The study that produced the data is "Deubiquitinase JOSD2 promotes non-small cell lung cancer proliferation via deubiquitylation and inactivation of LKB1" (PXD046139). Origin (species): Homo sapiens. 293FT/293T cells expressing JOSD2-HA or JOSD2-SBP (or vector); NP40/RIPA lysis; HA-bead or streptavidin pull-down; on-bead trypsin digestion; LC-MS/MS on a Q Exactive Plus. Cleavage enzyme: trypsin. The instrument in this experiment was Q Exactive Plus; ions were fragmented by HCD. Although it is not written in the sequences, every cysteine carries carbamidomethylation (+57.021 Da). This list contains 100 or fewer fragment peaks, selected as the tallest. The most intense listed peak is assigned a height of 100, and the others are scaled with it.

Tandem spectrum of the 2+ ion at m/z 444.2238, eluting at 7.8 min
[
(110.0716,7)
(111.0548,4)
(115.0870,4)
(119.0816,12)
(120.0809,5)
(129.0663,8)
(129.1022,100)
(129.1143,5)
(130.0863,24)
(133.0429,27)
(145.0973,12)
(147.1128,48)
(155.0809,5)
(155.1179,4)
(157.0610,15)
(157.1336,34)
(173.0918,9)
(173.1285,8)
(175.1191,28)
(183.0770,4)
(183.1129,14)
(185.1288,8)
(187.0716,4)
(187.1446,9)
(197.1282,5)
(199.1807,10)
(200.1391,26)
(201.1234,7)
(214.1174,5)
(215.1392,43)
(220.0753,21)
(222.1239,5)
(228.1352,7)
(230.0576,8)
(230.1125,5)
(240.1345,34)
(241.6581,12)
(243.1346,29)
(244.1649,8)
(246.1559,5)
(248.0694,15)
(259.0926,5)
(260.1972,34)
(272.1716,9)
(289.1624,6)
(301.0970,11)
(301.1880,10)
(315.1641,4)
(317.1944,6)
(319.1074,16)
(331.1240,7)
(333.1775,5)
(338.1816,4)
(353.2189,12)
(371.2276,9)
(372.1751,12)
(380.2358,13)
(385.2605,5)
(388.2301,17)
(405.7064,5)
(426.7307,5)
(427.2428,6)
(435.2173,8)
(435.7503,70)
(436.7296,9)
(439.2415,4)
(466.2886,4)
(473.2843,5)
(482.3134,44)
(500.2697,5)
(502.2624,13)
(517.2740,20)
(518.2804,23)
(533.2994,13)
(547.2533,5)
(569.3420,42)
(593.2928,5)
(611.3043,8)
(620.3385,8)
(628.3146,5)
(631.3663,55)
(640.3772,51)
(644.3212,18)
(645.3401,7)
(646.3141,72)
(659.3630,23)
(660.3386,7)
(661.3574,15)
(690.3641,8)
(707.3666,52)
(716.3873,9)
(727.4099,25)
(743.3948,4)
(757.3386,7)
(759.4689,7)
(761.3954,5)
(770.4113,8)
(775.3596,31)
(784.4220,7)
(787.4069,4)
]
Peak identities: imm(R) 129.1143 | a1 133.0429 | y1 175.1191 | a2 220.0753 | b2-H2O 230.0576 | y4^2 241.6581 | b2 248.0694 | b3-H2O 301.0970 | b3 319.1074 | y3 385.2605 | precursor-H2O^2 435.2173 | y4 482.3134 | y5 569.3420 | y6 640.3772 | y7 727.4099
Match: CSASPPLR
Reliability: 98%
Formula: C36H62N12O12S
Theoretical neutral mass: 886.4331 Da
Intensity explained: 21%
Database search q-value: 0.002
Protein: Proliferation marker protein Ki-67 (MKI67, P46013)
Observed mass: 886.433 Da